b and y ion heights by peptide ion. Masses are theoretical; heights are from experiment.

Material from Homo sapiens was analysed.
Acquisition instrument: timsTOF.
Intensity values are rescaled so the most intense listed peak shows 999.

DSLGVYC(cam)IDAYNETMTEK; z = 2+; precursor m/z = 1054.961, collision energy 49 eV
316.150 <534> [b(3)]
373.172 <999> [b(4)]
377.203 <351> [y(3)]
472.240 <595> [b(5)]
508.244 <572> [y(4)]
609.291 <221> [y(5)]
635.304 <511> [b(6)]
738.334 <420> [y(6)]
795.334 <503> [b(7)]
852.377 <374> [y(7)]
908.418 <427> [b(8)]
1015.440 <336> [y(8)]
1086.477 <221> [y(9)]
1201.504 <153> [y(10)]
1474.619 <275> [y(12)]
1637.682 <359> [y(13)]

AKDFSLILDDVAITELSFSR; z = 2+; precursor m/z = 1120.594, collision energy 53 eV
496.251 <999> [y(4)]
549.267 <71> [b(5)]
609.336 <480> [y(5)]
662.351 <220> [b(6)]
738.378 <606> [y(6)]
775.435 <370> [b(7)]
839.426 <378> [y(7)]
888.519 <543> [b(8)]
952.510 <582> [y(8)]
1003.546 <173> [b(9)]
1023.547 <763> [y(9)]
1122.615 <511> [y(10)]
1217.641 <220> [b(11)]
1465.753 <299> [y(13)]

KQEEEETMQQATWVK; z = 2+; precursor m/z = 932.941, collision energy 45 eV
257.161 <835> [b(2)]
432.261 <890> [y(3)]
515.246 <944> [b(4)]
604.345 <972> [y(5)]
644.289 <712> [b(5)]
732.404 <671> [y(6)]
773.331 <999> [b(6)]
860.462 <329> [y(7)]
1350.636 <931> [y(11)]

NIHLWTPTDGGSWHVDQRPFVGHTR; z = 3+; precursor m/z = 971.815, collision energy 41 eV
365.193 <645> [b(3)]
413.226 <658> [y(3)]
478.277 <948> [b(4)]
765.404 <911> [b(6)]
1125.544 <734> [y(20)(2+)]
1275.125 <999> [y(22)(2+)]

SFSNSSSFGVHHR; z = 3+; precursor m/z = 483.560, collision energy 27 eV
235.108 <408> [b(2)]
449.237 <735> [y(3)]
548.305 <551> [y(4)]
564.271 <791> [y(10)(2+)]
605.327 <559> [y(5)]
607.787 <687> [y(11)(2+)]
610.247 <999> [b(6)]
681.321 <807> [y(12)(2+)]
752.395 <431> [y(6)]
926.459 <512> [y(8)]
1013.491 <200> [y(9)]

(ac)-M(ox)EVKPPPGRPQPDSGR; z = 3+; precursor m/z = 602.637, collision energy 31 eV
319.096 <576> [b(2)]
319.172 <275> [y(3)]
418.164 <999> [b(3)]
525.774 <240> [b(9)(2+)]
533.773 <662> [y(10)(2+)]
582.299 <418> [y(11)(2+)]
630.826 <872> [y(12)(2+)]
638.329 <357> [b(11)(2+)]
643.312 <204> [b(5)]
694.873 <403> [y(13)(2+)]
744.408 <178> [y(14)(2+)]
808.929 <321> [y(15)(2+)]
1066.539 <122> [y(10)]

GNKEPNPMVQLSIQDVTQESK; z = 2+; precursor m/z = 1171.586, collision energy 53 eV
429.209 <850> [b(4)]
592.294 <815> [y(5)]
640.305 <804> [b(6)]
691.362 <999> [y(6)]
934.448 <436> [y(8)]
1208.609 <264> [b(11)]
1247.648 <781> [y(11)]

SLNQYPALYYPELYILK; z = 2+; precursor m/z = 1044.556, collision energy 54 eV
315.166 <999> [b(3)]
443.225 <550> [b(4)]
536.344 <325> [y(4)]
606.288 <821> [b(5)]
649.428 <604> [y(5)]
875.524 <581> [y(7)]
1201.650 <635> [y(9)]
1314.734 <170> [y(10)]
1482.824 <70> [y(12)]

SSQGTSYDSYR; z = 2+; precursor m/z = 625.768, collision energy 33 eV
338.182 <130> [y(2)]
360.151 <760> [b(4)]
425.214 <261> [y(3)]
461.199 <43> [b(5)]
540.241 <704> [y(4)]
548.231 <56> [b(6)]
703.305 <973> [y(5)]
790.337 <773> [y(6)]
891.384 <469> [y(7)]
948.406 <999> [y(8)]
1076.464 <287> [y(9)]

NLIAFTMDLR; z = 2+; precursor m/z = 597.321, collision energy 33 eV
288.203 <999> [y(2)]
412.255 <752> [b(4)]
534.270 <361> [y(4)]
635.318 <704> [y(5)]
660.372 <342> [b(6)]
782.387 <95> [y(6)]
853.424 <419> [y(7)]
966.508 <352> [y(8)]

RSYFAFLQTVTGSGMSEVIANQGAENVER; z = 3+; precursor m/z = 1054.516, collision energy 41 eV
304.162 <813> [y(2)]
407.204 <60> [b(3)]
554.272 <313> [b(4)]
646.315 <632> [y(5)]
772.378 <319> [b(6)]
774.374 <548> [y(7)]
981.475 <457> [b(18)(2+)]
1013.520 <409> [b(8)]
1016.476 <277> [y(9)]
1038.017 <999> [b(19)(2+)]
1087.513 <523> [y(10)]
1114.568 <475> [b(9)]
1194.586 <403> [b(22)(2+)]
1200.597 <313> [y(11)]

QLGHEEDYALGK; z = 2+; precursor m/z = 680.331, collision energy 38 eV
204.134 <999> [y(2)]
317.218 <365> [y(3)]
388.255 <303> [y(4)]
551.319 <379> [y(5)]
565.273 <248> [b(5)]
795.388 <469> [y(7)]
809.342 <586> [b(7)]
924.431 <407> [y(8)]
972.406 <90> [b(8)]
1043.443 <255> [b(9)]
1118.511 <138> [y(10)]